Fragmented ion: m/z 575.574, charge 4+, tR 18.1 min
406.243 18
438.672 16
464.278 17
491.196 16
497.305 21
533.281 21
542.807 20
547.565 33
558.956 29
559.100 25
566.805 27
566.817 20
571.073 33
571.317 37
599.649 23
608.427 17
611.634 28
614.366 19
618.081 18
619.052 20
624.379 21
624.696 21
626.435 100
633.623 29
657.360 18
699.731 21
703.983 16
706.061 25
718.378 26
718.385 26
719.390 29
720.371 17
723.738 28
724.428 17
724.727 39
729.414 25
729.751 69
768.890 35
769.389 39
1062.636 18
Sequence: [+42.0106]-AAEDPATRRVQVAEHPRLLK
Conf.: probable
Alternative assignments: none
Mods: acetylation on the N-terminus; Backbone bonds with an ion: 6 of 19; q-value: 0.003; Protein: N-acetylgalactosamine kinase (Galk2, Q68FH4); Location: 2-21; Precursor neutral mass: 2298.267 Da; Order not fixed by the main ion series: A2-D4, P5-Q11, V12-E14, P16-L19
Peak annotations: 571.073 = p-H2O++++, 571.317 = p-NH3++++, 624.379 = y(16)+++, 626.435 = y(5), 718.385 = b(19)+++, 729.414 = y(19)+++, 768.890 = b(14)++, 769.389 = b(14)++ 13C, 1062.636 = y(9)

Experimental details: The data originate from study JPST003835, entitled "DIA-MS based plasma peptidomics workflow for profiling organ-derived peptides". Biological source: Mus musculus. The sample: material: liver; extract: endogenous peptide extract. The spectra come from peptides that were not subjected to protease digestion. Measurements were performed with timsTOF HT as the instrument.